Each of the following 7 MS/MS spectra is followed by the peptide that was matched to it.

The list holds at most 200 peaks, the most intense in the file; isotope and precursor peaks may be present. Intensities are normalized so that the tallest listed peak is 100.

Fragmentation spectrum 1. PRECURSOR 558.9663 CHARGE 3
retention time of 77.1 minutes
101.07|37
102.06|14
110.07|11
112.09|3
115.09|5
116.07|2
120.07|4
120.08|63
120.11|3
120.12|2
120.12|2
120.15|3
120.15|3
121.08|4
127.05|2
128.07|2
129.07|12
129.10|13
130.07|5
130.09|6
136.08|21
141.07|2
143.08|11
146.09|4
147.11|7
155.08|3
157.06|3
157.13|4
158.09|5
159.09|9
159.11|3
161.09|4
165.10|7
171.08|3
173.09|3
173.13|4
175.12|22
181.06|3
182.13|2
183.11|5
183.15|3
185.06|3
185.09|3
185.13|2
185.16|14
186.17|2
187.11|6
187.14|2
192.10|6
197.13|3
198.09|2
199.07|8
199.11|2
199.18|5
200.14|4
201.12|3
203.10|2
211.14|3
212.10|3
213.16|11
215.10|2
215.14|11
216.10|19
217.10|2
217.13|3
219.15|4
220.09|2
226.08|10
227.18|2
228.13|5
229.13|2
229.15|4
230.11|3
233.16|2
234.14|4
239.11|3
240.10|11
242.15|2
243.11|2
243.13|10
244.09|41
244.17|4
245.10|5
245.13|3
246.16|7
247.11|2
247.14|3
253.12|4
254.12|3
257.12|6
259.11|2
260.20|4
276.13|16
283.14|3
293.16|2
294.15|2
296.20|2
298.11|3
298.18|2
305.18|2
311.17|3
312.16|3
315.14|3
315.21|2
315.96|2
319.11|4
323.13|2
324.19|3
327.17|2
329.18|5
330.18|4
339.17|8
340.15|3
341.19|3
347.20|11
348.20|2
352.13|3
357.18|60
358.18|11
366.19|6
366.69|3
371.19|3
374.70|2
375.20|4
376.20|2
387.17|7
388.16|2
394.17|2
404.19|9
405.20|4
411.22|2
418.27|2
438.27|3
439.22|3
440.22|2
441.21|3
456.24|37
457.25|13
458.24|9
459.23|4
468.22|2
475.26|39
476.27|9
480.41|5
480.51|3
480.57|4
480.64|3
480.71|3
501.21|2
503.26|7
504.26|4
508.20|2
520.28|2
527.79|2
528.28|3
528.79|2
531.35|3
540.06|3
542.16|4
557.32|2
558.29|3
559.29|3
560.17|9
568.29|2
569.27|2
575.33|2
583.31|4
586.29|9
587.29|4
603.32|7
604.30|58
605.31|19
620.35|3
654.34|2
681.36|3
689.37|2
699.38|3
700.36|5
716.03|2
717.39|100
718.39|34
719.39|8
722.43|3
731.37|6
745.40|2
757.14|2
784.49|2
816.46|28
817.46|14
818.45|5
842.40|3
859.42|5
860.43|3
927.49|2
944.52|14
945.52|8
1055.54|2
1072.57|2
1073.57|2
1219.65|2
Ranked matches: {"NELVFQQVLEQTAR": "99%"}
Marked peaks:
Q immonium	101.07
E immonium	102.06
R-NH3 immonium	112.09
F immonium	120.08
TA-H2O internal	155.08
y1-NH3	158.09
y3-H2O^2+	165.10
TA internal	173.09
y1	175.12
LV-CO internal	185.16
LV-CO internal isotope	186.17
QV-CO internal	200.14
QT-H2O internal	212.10
LV internal	213.16
EL-CO internal	215.14
a2	216.10
a2 isotope	217.10
VF-CO internal	219.15
b2-H2O	226.08
QV internal	228.13
y2-NH3	229.13
QT internal	230.11
EL internal	243.13
b2	244.09
b2 isotope	245.10
y2	246.16
VF internal	247.14
QQ internal	257.12
FQ internal	276.13
a3	329.18
y3-NH3	330.18
b3-H2O	339.17
b3-NH3	340.15
y3	347.20
y3 isotope	348.20
b3	357.18
b3 isotope	358.18
LEQ internal	371.19
VFQ internal	375.20
FQQ internal	404.19
FQQ internal isotope	405.20
b4-NH3	439.22
b4	456.24
y4-H2O	457.25
y4	475.26
y4 isotope	476.27
VFQQ internal	503.26
VFQQ internal isotope	504.26
y9-H2O^2+	527.79
b5-NH3	586.29
b5	603.32
y5	604.30
y5 isotope	605.31
y6-H2O	699.38
y6-NH3	700.36
y6	717.39
y6 isotope	718.39
y6 2nd isotope	719.39
b6	731.37
y7	816.46
y7 isotope	817.46
b7-NH3	842.40
y8-NH3	927.49
y8	944.52
y8 isotope	945.52
y9-NH3	1055.54
y9	1072.57
y9 isotope	1073.57
y10	1219.65

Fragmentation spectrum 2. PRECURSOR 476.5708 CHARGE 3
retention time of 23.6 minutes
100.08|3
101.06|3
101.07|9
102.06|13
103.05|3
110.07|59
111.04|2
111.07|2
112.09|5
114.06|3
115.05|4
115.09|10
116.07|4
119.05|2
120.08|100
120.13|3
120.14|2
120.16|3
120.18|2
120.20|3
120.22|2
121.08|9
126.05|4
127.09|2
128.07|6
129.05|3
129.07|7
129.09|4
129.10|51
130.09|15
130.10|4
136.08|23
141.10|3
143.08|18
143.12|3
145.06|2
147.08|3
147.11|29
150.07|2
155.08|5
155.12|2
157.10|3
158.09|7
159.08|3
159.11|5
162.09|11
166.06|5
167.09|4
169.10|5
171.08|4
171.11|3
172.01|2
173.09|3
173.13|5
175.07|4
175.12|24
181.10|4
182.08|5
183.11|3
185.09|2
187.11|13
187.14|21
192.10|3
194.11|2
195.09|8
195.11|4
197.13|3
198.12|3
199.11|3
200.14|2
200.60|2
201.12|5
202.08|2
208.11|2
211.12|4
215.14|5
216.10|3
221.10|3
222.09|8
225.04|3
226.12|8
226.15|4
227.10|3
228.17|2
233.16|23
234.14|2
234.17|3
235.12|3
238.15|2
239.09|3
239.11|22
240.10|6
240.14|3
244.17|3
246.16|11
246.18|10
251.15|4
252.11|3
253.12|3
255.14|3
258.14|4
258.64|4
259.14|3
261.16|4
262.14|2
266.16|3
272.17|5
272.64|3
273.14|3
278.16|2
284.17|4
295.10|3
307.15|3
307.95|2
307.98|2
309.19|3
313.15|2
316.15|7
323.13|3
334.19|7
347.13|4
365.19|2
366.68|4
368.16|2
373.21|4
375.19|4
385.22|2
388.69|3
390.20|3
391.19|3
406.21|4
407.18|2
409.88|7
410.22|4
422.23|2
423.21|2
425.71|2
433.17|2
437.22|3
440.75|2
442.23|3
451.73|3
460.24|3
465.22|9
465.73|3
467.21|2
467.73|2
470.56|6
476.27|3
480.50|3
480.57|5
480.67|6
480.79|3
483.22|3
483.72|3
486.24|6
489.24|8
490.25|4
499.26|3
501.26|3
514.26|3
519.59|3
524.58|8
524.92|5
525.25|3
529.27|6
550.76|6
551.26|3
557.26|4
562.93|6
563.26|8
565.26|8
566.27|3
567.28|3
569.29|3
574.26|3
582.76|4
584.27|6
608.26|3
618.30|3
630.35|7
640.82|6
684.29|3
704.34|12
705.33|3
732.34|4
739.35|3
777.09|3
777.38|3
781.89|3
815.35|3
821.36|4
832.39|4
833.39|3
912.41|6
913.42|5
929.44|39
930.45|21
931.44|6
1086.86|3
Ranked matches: {"FLTHPQSQNEAR": "99%"}
Marked peaks:
Q immonium	101.07
E immonium	102.06
H immonium	110.07
H immonium isotope	111.07
R-NH3 immonium	112.09
F immonium	120.08
y1-NH3	158.09
y1	175.12
a2	233.16
a2 isotope	234.17
y2	246.16
b2	261.16
PQS internal	313.15
y3	375.19
b7^2+	406.21
y8^2+	465.22
y8^2+ isotope	465.73
prec-H2O^3+	470.56
y4	489.24
y4 isotope	490.25
b4	499.26
b11-H2O^2+	618.30
y11^2+	640.82
PQSQNE internal	684.29
y6	704.34
y6 isotope	705.33
y7-NH3	815.35
y7	832.39
y7 isotope	833.39
y8-NH3	912.41
y8-NH3 isotope	913.42
y8	929.44
y8 isotope	930.45

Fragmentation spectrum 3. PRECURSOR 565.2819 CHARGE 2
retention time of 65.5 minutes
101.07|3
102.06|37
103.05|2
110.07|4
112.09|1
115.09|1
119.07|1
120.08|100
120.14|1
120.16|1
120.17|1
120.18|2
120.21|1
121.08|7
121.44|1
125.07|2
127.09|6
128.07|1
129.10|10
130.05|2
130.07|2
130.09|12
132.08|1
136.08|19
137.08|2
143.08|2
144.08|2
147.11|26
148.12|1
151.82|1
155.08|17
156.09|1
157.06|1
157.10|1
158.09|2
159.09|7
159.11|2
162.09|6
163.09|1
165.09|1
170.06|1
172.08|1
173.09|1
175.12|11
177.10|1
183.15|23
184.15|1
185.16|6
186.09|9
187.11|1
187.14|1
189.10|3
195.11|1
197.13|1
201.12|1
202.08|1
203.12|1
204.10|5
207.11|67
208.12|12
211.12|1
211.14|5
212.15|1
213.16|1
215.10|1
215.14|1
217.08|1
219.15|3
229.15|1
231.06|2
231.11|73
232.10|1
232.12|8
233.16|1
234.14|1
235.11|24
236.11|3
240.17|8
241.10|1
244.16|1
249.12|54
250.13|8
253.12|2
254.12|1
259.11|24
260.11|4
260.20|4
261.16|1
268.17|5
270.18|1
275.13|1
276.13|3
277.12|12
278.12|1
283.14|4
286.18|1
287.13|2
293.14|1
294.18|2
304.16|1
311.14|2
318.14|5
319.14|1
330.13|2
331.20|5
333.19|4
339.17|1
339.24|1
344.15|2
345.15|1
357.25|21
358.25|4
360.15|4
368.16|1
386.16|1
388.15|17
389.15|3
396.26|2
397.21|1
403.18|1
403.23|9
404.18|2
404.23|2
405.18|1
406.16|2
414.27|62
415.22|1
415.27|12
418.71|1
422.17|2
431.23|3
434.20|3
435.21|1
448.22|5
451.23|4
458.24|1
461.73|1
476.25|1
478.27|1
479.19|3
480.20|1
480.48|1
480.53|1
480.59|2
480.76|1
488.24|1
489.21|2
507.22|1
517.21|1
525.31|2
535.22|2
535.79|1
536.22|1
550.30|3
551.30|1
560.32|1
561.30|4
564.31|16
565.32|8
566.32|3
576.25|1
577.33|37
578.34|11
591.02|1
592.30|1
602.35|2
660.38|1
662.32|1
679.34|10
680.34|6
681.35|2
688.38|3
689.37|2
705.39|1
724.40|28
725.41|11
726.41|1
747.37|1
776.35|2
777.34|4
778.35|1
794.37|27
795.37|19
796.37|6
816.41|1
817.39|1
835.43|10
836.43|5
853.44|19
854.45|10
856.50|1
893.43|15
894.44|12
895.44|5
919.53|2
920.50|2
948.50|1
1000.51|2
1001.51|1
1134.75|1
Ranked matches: {"EFEFYGPIK": "99%"}
Marked peaks:
a1	102.06
F immonium	120.08
GP-CO internal	127.09
y1-H2O	129.10
y1-NH3	130.09
Y immonium	136.08
Y immonium isotope	137.08
y1	147.11
y1 isotope	148.12
GP internal	155.08
GP internal isotope	156.09
PI-CO internal	183.15
PI-CO internal isotope	184.15
PI internal	211.14
PI internal isotope	212.15
a2	249.12
a2 isotope	250.13
b2-H2O	259.11
b2-H2O isotope	260.11
y2	260.20
GPI internal	268.17
b2	277.12
b2 isotope	278.12
FY-CO internal	283.14
FY internal	311.14
YGP internal	318.14
YGP internal isotope	319.14
y3-H2O	339.24
y3	357.25
y3 isotope	358.25
FYG internal	368.16
b3-H2O	388.15
b3-H2O isotope	389.15
y4-H2O	396.26
b3	406.16
y4	414.27
y4 isotope	415.27
y7-NH3^2+	418.71
YGPI internal	431.23
b4-H2O	535.22
b4-H2O isotope	536.22
y5	577.33
y5 isotope	578.34
y6	724.40
y6 isotope	725.41
y6 2nd isotope	726.41
y7-H2O	835.43
y7-H2O isotope	836.43
y7	853.44
y7 isotope	854.45
y8	1000.51
y8 isotope	1001.51

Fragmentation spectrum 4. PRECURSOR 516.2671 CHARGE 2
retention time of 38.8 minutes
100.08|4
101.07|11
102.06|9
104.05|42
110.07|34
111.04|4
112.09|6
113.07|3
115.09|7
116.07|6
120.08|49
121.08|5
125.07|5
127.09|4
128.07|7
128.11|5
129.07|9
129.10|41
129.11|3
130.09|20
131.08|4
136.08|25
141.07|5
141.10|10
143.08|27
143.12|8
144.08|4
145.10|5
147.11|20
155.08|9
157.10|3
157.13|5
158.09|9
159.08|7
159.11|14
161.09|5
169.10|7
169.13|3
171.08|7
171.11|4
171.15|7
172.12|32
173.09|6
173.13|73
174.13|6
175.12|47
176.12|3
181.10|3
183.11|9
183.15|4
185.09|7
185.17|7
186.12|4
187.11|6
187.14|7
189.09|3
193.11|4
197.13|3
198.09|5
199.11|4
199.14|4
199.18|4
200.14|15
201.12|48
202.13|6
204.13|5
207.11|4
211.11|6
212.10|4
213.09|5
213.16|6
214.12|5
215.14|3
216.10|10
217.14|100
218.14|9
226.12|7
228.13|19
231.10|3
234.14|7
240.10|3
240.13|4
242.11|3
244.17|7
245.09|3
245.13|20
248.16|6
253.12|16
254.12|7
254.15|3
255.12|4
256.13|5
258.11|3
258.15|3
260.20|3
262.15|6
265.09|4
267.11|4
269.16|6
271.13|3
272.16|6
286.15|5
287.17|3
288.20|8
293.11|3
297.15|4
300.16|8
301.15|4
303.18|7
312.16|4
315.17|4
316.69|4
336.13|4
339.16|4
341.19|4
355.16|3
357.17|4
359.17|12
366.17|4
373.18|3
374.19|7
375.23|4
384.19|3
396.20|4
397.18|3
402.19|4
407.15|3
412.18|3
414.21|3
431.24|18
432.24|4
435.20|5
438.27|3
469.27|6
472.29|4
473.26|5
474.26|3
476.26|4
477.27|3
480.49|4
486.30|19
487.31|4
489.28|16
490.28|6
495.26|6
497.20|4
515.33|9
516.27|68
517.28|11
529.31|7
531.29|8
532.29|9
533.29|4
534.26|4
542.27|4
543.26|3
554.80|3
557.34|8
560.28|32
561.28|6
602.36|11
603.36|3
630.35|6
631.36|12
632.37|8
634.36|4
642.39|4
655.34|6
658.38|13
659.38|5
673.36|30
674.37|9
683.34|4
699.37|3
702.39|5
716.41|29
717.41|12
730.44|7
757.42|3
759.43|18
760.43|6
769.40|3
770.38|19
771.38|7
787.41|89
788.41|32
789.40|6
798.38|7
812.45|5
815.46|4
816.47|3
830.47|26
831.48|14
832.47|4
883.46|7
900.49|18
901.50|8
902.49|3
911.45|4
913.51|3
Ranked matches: {"MLNLEQQR": "99%"}
Marked peaks:
Q immonium	101.07
E immonium	102.06
M immonium	104.05
R-NH3 immonium	112.09
R immonium	129.11
y1-NH3	158.09
y1	175.12
y1 isotope	176.12
a2	217.14
a2 isotope	218.14
b2	245.13
y2-NH3	286.15
y2	303.18
NLE-H2O internal	339.16
NLE internal	357.17
b3	359.17
y3-NH3	414.21
y3	431.24
y3 isotope	432.24
y4-H2O	542.27
y4	560.28
y4 isotope	561.28
y5	673.36
y5 isotope	674.37
y6-H2O	769.40
y6-NH3	770.38
y6-NH3 isotope	771.38
y6	787.41
y6 isotope	788.41
y7-NH3	883.46
y7	900.49
y7 isotope	901.50

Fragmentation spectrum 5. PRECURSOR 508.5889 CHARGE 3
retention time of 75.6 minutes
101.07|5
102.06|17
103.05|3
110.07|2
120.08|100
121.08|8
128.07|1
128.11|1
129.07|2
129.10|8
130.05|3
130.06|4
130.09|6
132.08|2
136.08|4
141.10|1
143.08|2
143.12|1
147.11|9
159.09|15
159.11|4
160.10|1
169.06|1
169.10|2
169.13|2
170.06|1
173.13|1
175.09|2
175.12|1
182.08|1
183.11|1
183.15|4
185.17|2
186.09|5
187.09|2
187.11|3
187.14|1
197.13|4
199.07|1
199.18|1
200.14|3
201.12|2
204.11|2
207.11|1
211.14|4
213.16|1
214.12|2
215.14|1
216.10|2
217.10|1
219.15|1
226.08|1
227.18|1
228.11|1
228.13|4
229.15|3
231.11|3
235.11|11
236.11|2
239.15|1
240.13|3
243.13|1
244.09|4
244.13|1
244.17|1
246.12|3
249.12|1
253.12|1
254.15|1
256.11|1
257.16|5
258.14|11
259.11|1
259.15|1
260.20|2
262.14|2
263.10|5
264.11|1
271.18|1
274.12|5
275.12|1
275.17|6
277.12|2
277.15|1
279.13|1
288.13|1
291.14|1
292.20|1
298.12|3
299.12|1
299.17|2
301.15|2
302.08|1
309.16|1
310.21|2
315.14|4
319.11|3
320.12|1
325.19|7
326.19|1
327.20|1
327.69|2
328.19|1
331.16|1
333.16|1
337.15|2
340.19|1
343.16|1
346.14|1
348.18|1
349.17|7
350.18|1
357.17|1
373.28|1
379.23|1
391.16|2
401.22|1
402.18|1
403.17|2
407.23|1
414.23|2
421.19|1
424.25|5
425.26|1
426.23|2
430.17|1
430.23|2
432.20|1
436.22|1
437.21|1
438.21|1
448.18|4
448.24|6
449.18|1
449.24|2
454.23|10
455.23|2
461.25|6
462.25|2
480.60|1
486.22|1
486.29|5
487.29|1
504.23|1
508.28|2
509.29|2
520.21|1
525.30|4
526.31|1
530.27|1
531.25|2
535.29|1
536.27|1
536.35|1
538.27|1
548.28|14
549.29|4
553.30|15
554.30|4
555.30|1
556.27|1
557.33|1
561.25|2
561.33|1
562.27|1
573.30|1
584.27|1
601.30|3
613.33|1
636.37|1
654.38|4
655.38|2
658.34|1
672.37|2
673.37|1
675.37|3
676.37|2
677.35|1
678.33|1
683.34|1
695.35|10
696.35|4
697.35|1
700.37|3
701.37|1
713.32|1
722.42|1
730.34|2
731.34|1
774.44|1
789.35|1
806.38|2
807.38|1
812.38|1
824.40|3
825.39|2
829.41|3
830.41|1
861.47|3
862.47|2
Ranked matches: {"VPLNEFEFSWQK": "99%"}
Marked peaks:
Q immonium	101.07
E immonium	102.06
F immonium	120.08
F immonium isotope	121.08
y1-H2O	129.10
y1-NH3	130.09
y1	147.11
W immonium	159.09
W immonium isotope	160.10
a2	169.13
PL-CO internal	183.15
b2	197.13
LN-CO internal	200.14
FS-CO internal	207.11
PL internal	211.14
NE-CO internal	216.10
FS-H2O internal	217.10
NE-H2O internal	226.08
LN internal	228.13
FS internal	235.11
FS internal isotope	236.11
NE internal	244.09
SW-CO internal	246.12
EF-CO internal	249.12
SW-H2O internal	256.11
y2-H2O	257.16
y2-NH3	258.14
EF-H2O internal	259.11
y2-NH3 isotope	259.15
SW internal	274.12
SW internal isotope	275.12
y2	275.17
EF internal	277.12
b3-H2O	292.20
b3	310.21
WQ internal	315.14
PLN internal	325.19
y5^2+	348.18
LNE internal	357.17
NEF internal	391.16
SWQ internal	402.18
FSW-H2O internal	403.17
b4-NH3	407.23
FSW internal	421.19
b4	424.25
b4 isotope	425.26
PLNE internal	454.23
PLNE internal isotope	455.23
y3	461.25
y3 isotope	462.25
NEFE internal	520.21
a5	525.30
a5 isotope	526.31
y4-H2O	530.27
y4-NH3	531.25
b5-H2O	535.29
b5-NH3	536.27
y4	548.28
b5	553.30
b5 isotope	554.30
PLNEF internal	601.30
a6	672.37
a6 isotope	673.37
y5-NH3	678.33
b6-NH3	683.34
y5	695.35
y5 isotope	696.35
y5 2nd isotope	697.35
b6	700.37
b6 isotope	701.37
PLNEFE internal	730.34
PLNEFE internal isotope	731.34
y6-H2O	806.38
y6-H2O isotope	807.38
b7-NH3	812.38
y6	824.40
y6 isotope	825.39
b7	829.41
b7 isotope	830.41

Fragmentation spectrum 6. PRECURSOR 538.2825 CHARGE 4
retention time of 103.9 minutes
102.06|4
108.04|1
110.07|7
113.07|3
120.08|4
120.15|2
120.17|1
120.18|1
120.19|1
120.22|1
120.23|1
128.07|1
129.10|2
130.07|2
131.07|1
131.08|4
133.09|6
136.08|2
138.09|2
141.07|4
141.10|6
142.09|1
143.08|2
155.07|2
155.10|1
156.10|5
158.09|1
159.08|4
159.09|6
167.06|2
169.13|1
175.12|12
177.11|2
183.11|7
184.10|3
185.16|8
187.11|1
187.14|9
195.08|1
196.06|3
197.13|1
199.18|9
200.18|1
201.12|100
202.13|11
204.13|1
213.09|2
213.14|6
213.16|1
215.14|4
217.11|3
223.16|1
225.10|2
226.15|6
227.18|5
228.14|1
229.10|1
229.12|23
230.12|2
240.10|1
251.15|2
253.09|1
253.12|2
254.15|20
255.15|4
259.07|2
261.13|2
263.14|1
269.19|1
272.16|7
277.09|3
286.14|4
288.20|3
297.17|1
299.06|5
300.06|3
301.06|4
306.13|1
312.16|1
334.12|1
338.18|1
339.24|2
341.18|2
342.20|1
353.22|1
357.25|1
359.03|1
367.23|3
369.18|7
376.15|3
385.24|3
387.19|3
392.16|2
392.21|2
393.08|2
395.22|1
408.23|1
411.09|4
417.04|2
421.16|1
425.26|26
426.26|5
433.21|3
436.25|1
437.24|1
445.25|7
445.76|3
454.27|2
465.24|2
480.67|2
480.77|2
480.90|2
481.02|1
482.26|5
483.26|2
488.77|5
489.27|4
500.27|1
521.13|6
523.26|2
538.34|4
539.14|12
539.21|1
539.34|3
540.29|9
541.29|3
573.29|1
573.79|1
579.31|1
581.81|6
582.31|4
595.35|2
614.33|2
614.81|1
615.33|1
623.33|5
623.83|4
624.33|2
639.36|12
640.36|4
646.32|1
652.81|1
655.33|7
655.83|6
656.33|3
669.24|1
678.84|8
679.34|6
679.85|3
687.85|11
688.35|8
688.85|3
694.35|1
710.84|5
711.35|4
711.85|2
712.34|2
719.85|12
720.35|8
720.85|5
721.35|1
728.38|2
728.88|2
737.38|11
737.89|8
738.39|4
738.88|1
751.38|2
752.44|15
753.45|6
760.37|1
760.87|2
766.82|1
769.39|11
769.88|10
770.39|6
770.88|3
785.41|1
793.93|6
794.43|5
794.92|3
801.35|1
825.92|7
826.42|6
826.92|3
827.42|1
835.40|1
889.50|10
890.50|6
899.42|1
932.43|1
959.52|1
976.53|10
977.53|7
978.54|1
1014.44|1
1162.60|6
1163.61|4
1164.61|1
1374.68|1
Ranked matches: {"DLGTLLVEM[+15.9949]WSHLVDHLR": "99%"}
Marked peaks:
E immonium	102.06
H immonium	110.07
GT-CO internal	131.08
GT-H2O internal	141.07
y1-NH3	158.09
GT internal	159.08
W immonium	159.09
y1	175.12
TL-CO internal	187.14
TL-H2O internal	197.13
LL-CO internal	199.18
LL-CO internal isotope	200.18
a2	201.12
a2 isotope	202.13
TL internal	215.14
HL-CO internal	223.16
SH internal	225.10
LL internal	227.18
b2	229.12
b2 isotope	230.12
HL internal	251.15
DH internal	253.09
LGT-H2O internal	254.15
LGT-H2O internal isotope	255.15
EM[+15.9949]-H2O internal	259.07
LGT internal	272.16
EM[+15.9949] internal	277.09
b3	286.14
y2	288.20
y7^3+	297.17
M[+15.9949]W-CO internal	306.13
M[+15.9949]W internal	334.12
SHL internal	338.18
LVE internal	342.20
b4-H2O	369.18
VEM[+15.9949] internal	376.15
LGTL internal	385.24
b4	387.19
y3-NH3	408.23
y3	425.26
y3 isotope	426.26
y7-H2O^2+	436.25
y7^2+	445.25
y7^2+ isotope	445.76
HLVD internal	465.24
b5-H2O	482.26
b5-H2O isotope	483.26
y8^2+	488.77
y8^2+ isotope	489.27
b5	500.27
y4-NH3	523.26
y4	540.29
y4 isotope	541.29
y9-NH3^2+	573.29
y9-NH3^2+ isotope	573.79
y9^2+	581.81
y9^2+ isotope	582.31
b6-H2O	595.35
y10-CH4SO^2+	623.33
y10-CH4SO^2+ isotope	623.83
y10-CH4SO^2+ 2nd isotope	624.33
y5	639.36
y5 isotope	640.36
y10-H2O^2+	646.32
y10^2+	655.33
y10^2+ isotope	655.83
y10^2+ 2nd isotope	656.33
y11-CH4SO^2+	687.85
y11-CH4SO^2+ isotope	688.35
y11-CH4SO^2+ 2nd isotope	688.85
y11-H2O^2+	710.84
y11^2+	719.85
y11^2+ isotope	720.35
y11^2+ 2nd isotope	720.85
y11^2+ 3rd isotope	721.35
y12-CH4SO^2+	737.38
y12-CH4SO^2+ isotope	737.89
y12-CH4SO^2+ 2nd isotope	738.39
y6	752.44
y6 isotope	753.45
y12-H2O^2+	760.37
y12-NH3^2+	760.87
y12^2+	769.39
y12^2+ isotope	769.88
y12^2+ 2nd isotope	770.39
y12^2+ 3rd isotope	770.88
y13-CH4SO^2+	793.93
y13-CH4SO^2+ isotope	794.43
y13-CH4SO^2+ 2nd isotope	794.92
y13^2+	825.92
y13^2+ isotope	826.42
y13^2+ 2nd isotope	826.92
y13^2+ 3rd isotope	827.42
y7	889.50
y7 isotope	890.50
y8	976.53
y9	1162.60
y9 isotope	1163.61
y9 2nd isotope	1164.61

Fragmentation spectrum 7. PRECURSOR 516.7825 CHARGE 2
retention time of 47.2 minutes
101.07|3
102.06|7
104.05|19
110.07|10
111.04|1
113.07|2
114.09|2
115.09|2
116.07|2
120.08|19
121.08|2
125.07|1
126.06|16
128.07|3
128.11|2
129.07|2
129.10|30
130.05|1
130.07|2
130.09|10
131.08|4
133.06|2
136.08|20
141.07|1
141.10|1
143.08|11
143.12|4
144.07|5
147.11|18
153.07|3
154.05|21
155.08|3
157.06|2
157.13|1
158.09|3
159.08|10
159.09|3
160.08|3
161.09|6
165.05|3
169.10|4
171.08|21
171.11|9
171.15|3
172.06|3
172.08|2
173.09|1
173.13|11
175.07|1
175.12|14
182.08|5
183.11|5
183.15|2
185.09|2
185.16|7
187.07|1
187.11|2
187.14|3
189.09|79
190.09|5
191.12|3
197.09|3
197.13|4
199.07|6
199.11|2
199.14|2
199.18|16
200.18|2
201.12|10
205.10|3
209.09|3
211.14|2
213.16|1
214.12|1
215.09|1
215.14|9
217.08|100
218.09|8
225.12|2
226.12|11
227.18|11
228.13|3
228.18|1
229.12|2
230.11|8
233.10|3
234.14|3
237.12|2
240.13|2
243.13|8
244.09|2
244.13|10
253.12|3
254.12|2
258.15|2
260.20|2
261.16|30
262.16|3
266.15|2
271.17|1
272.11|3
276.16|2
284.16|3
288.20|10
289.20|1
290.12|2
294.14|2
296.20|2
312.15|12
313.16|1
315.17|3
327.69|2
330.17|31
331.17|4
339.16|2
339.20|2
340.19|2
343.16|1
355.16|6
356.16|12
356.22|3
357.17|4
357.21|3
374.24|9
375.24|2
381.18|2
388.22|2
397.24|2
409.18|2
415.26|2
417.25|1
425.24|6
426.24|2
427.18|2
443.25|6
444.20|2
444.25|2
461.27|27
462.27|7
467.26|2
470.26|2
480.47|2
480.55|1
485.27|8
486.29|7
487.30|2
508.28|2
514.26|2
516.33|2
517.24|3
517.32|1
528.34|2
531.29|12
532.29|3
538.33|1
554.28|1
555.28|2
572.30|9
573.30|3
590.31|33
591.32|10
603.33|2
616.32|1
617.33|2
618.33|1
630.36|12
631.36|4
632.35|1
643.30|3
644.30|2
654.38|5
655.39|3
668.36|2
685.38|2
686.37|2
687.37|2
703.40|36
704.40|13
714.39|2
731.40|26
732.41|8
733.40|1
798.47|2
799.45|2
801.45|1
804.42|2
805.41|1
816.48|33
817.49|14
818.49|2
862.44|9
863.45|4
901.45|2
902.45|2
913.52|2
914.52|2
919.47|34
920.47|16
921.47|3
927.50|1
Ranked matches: {"IGMTVNELR": "90%"}
Marked peaks:
E immonium	102.06
M immonium	104.05
a2	143.12
y1-NH3	158.09
b2	171.11
y1	175.12
y4^2+	266.15
y2-NH3	271.17
y2	288.20
y2 isotope	289.20
y3	417.25
y4-NH3	514.26
y4	531.29
y4 isotope	532.29
b6	616.32
y5	630.36
y5 isotope	631.36
y6	731.40
y6 isotope	732.41
y7	862.44
y7 isotope	863.45
y8-H2O	901.45
y8-H2O isotope	902.45
y8	919.47
y8 isotope	920.47
y8 2nd isotope	921.47

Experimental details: Sample from Drosophila melanogaster. Digest: trypsin. Fragmentation: HCD; instrument: Q Exactive.